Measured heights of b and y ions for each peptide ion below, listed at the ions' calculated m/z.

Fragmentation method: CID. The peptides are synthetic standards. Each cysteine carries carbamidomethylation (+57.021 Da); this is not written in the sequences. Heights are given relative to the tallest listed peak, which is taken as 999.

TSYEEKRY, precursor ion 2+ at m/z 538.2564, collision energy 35
182.081 ... 50 <y1>
189.087 ... 60 <b2>
338.182 ... 130 <y2>
352.150 ... 20 <b3>
362.685 ... 60 <y5++>
444.217 ... 999 <y6++>
447.719 ... 330 <b7++>
466.277 ... 350 <y3>
481.193 ... 70 <b4>
487.733 ... 400 <y7++>
595.320 ... 310 <y4>
610.235 ... 50 <b5>
724.362 ... 370 <y5>
738.330 ... 10 <b6>
887.426 ... 260 <y6>
894.432 ... 50 <b7>
974.458 ... 20 <y7>

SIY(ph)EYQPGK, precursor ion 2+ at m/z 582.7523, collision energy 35
201.123 ... 90 <b2>
204.134 ... 20 <y2>
301.187 ... 470 <y3>
429.246 ... 60 <y4>
444.153 ... 90 <b3>
482.694 ... 10 <y7++>
539.236 ... 30 <y8++>
573.196 ... 190 <b4>
592.309 ... 50 <y5>
721.352 ... 100 <y6>
736.259 ... 80 <b5>
864.318 ... 330 <b6>
964.381 ... 999 <y7>
1018.392 ... 10 <b8>

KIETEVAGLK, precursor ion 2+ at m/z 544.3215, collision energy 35
242.186 ... 60 <b2>
260.197 ... 20 <y2>
317.218 ... 50 <y3>
371.229 ... 50 <b3>
388.255 ... 70 <y4>
471.269 ... 20 <b9++>
472.277 ... 10 <b4>
480.274 ... 10 <y9++>
487.324 ... 110 <y5>
601.319 ... 40 <b5>
616.366 ... 60 <y6>
700.388 ... 50 <b6>
717.414 ... 310 <y7>
771.425 ... 40 <b7>
828.446 ... 180 <b8>
846.457 ... 999 <y8>
941.530 ... 160 <b9>
959.541 ... 829 <y9>

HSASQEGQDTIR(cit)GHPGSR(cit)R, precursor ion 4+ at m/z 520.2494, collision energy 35
175.119 ... 20 <y1>
225.098 ... 20 <b2>
256.117 ... 30 <b5++>
287.159 ... 20 <y5++>
296.135 ... 20 <b3>
320.638 ... 120 <b6++>
332.204 ... 30 <y2>
346.525 ... 30 <y9+++>
349.149 ... 230 <b7++>
355.688 ... 10 <y6++>
380.207 ... 70 <y10+++>
383.167 ... 70 <b4>
384.199 ... 180 <y7++>
413.178 ... 230 <b8++>
418.550 ... 50 <y11+++>
419.236 ... 30 <y3>
437.869 ... 20 <b12+++>
456.876 ... 20 <b13+++>
461.236 ... 170 <y12+++>
462.742 ... 190 <y8++>
470.691 ... 160 <b9++>
476.258 ... 80 <y4>
480.243 ... 300 <y13+++>
502.562 ... 280 <b14+++>
511.226 ... 999 <b5>
534.913 ... 10 <b15+++>
553.921 ... 20 <b16+++>
569.807 ... 370 <y10++>
573.310 ... 40 <y5>
577.757 ... 40 <b11++>
582.931 ... 20 <b17+++>
618.633 ... 270 <y17+++>
627.321 ... 869 <y11++>
635.293 ... 20 <b18+++>
640.269 ... 310 <b6>
647.644 ... 60 <y18+++>
656.300 ... 80 <b12++>
684.811 ... 20 <b13++>
691.350 ... 200 <y12++>
697.290 ... 110 <b7>
719.861 ... 240 <y13++>
753.340 ... 30 <b14++>
767.391 ... 50 <y7>
784.382 ... 70 <y14++>
825.349 ... 60 <b8>
891.927 ... 10 <y16++>
924.476 ... 10 <y8>
940.375 ... 20 <b9>

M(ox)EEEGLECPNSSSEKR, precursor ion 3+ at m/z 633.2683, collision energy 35
260.148 ... 48 <y4++>
277.085 ... 131 <b2>
303.214 ... 59 <y2>
347.180 ... 12 <y6++>
404.201 ... 24 <y7++>
406.128 ... 178 <b3>
452.728 ... 274 <y8++>
519.289 ... 71 <y4>
532.743 ... 345 <y9++>
535.170 ... 83 <b4>
592.192 ... 59 <b5>
597.264 ... 416 <y10++>
606.321 ... 131 <y5>
653.806 ... 155 <y11++>
682.317 ... 833 <y12++>
693.353 ... 36 <y6>
705.276 ... 59 <b6>
746.838 ... 701 <y13++>
807.396 ... 24 <y7>
811.360 ... 999 <y14++>
834.319 ... 71 <b7>
875.881 ... 155 <y15++>
904.448 ... 119 <y8>
994.349 ... 48 <b8>
1064.479 ... 36 <y9>

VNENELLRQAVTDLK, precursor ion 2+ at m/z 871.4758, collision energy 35
260.197 ... 130 <y2>
375.224 ... 50 <y3>
457.204 ... 20 <b4>
476.271 ... 140 <y4>
548.791 ... 20 <b9++>
575.340 ... 120 <y5>
578.856 ... 20 <y10++>
584.309 ... 100 <b10++>
586.247 ... 50 <b5>
633.844 ... 80 <b11++>
646.377 ... 60 <y6>
684.367 ... 20 <b12++>
699.331 ... 30 <b6>
700.399 ... 190 <y12++>
741.881 ... 80 <b13++>
764.920 ... 60 <y13++>
774.436 ... 40 <y7>
798.423 ... 40 <b14++>
812.415 ... 30 <b7>
821.942 ... 50 <y14++>
930.537 ... 120 <y8>
968.516 ... 130 <b8>
1043.621 ... 50 <y9>
1096.575 ... 90 <b9>
1156.705 ... 80 <y10>
1167.612 ... 220 <b10>
1266.680 ... 430 <b11>
1285.747 ... 10 <y11>
1367.728 ... 130 <b12>
1399.790 ... 30 <y12>
1482.755 ... 999 <b13>
1595.839 ... 160 <b14>

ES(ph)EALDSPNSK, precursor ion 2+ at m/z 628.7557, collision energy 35
234.145 ... 20 <y2>
348.188 ... 20 <y3>
380.695 ... 450 <y7++>
426.091 ... 10 <b3>
445.241 ... 390 <y4>
497.128 ... 60 <b4>
532.273 ... 979 <y5>
564.234 ... 50 <y10++>
610.212 ... 140 <b5>
647.299 ... 999 <y6>
725.239 ... 150 <b6>
760.384 ... 320 <y7>
812.271 ... 30 <b7>
831.421 ... 90 <y8>
960.463 ... 20 <y9>